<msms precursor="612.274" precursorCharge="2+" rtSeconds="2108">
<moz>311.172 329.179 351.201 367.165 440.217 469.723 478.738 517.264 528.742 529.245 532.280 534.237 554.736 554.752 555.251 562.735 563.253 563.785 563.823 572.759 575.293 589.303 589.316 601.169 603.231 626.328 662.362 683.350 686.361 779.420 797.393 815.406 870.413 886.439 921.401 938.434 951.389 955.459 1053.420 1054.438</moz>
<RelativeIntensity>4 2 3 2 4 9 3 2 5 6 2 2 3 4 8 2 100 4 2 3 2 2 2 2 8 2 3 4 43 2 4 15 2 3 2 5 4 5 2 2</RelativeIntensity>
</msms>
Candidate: GLS(+79.97)AEPGWQAK (confident)
PTMs: phosphorylation on S3
Chemical formula: C51H79N14O19P
Share of listed intensity explained: 31%
Cleavages seen: 6 of 10
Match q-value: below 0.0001
Protein's organism: Homo sapiens
Neutral mass: 1222.533 Da
Fragment annotation: 311.172 b4-98 | 329.179 y3-17 | 440.217 b5-98 | 532.280 y4 | 589.303 y5 | 686.361 y6 | 797.393 y7-18 | 815.406 y7 | 886.439 y8 | 955.459 y9-98 | 1053.420 y9

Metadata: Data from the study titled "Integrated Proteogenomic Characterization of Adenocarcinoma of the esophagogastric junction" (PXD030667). Material from Homo sapiens was analysed. Proteins were subjected to digestion with trypsin. Acquisition instrument: autoflex.